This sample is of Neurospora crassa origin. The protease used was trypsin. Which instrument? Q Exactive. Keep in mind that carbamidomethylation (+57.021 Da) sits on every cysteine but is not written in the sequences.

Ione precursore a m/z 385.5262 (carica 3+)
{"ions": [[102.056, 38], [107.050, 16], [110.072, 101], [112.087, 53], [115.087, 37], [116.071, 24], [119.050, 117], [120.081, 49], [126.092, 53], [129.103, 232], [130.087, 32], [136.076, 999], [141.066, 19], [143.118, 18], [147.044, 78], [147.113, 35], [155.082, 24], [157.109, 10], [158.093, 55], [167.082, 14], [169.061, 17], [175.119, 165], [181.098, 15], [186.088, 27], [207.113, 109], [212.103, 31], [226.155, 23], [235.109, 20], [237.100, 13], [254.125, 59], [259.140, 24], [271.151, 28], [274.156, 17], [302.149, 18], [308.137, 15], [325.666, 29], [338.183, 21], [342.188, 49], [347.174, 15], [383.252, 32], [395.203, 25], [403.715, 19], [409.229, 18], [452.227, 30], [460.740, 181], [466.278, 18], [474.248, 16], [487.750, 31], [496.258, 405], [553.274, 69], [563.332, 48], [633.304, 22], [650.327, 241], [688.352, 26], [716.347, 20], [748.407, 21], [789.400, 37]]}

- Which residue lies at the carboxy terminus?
  R = arginine.

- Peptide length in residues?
  The peptide has 10 residues.

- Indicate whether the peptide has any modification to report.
  No modification to report.

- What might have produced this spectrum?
  YANRPGGYTR
Confidence in the match: 99%
Close rivals: none found

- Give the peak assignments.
  136.076 Imm-Y; 496.258 y4; 650.327 y6; 460.740 y8(2+); 175.119 y1; 207.113 a2; 553.274 y5; 158.093 y1-NH3; 112.087 Imm-R-NH3; 342.188 int(ANR); 789.400 y7-NH3; 487.750 y9-NH3(2+); 212.103 int(PGG); 452.227 y8-NH3(2+); 325.666 y6(2+); 271.151 int(NR); 186.088 int(AN); 688.352 a7; 395.203 y7-NH3(2+); 259.140 y2-NH3; 155.082 int(PG); 633.304 y6-NH3; 235.109 b2; 716.347 b7; 403.715 y7(2+); 157.109 y1-H2O